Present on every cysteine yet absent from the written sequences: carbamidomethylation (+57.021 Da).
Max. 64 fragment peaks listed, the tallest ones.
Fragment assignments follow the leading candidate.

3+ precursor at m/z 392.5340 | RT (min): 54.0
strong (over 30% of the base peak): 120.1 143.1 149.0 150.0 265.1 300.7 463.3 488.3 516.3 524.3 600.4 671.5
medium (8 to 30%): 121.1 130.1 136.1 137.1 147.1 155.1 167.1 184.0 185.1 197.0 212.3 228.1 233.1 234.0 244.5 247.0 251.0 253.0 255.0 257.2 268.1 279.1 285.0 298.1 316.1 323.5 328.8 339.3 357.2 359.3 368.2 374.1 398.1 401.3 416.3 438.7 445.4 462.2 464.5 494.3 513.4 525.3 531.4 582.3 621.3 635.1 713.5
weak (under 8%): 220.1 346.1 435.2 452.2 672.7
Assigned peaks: {"y1 +R(+10.01)": 185.1, "y2 +M": 316.1, "y4 +HF": 600.4, "y4²⁺": 300.7, "a2": 143.1, "a4": 435.2, "b6²⁺ or y5²⁺": 357.2, "y3 or b4": 463.3, "y5 or b6": 713.5, "immonium F": 120.1, "immonium Y": 136.1}
First choice: GLEYLHFMR(+10.01) [0.99]
Precursor mass error: -2.6 ppm; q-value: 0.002; Measured neutral mass: 1174.580 Da; Order not fixed by the main ion series: G1-L5, H6-F7

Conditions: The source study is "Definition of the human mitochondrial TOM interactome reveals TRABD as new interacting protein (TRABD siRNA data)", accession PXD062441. Sample origin: Homo sapiens. Experimental condition: strain: HEK293 Flp-In T-REx; material: whole cell lysate; medium: SILAC DMEM high glucose with 10% dialyzed FBS; time: 72 h after siRNA transfection; silac mix: TRABD siRNA versus non-targeting siRNA. The peptides come from proteins digested with trypsin. Setup: Orbitrap Ascend, HCD. Fragment masses are of low resolution, good to about 0.5 m/z.